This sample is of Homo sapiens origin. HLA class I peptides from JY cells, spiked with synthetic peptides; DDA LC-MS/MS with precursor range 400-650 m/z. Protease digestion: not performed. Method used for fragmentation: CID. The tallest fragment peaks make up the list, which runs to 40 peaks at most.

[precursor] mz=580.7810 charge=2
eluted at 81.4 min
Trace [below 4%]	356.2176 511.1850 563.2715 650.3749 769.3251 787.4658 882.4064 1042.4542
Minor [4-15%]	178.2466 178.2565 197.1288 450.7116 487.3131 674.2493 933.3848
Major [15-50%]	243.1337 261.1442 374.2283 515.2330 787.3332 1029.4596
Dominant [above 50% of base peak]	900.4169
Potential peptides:
1. FM[Oxidation]SEYLIEL	firm
PTMs: oxidation on M2 | Formula: C54H81N9O17S | Precursor mass error: +0.3 ppm | Matched intensity: 74% | Cleavages seen: 5 of 8 | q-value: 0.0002 | Protein match: Tudor domain-containing protein 7 (TDRD7, Q8NHU6) | Location: 1086-1094 | Measured neutral mass: 1159.547 Da | Order taken from the database: F1-E4
Peak annotations: 261.14 = y2+ | 374.23 = y3+ | 487.31 = y4+ | 650.37 = y5+ | 511.19 = b4+ | 674.25 = b5+ | 787.33 = b6+ | 900.42 = b7+ | 1029.46 = b8+ | 243.13 = y2-H2O+ | 356.22 = y3-H2O+ | 769.33 = b6-H2O+ | 882.41 = b7-H2O+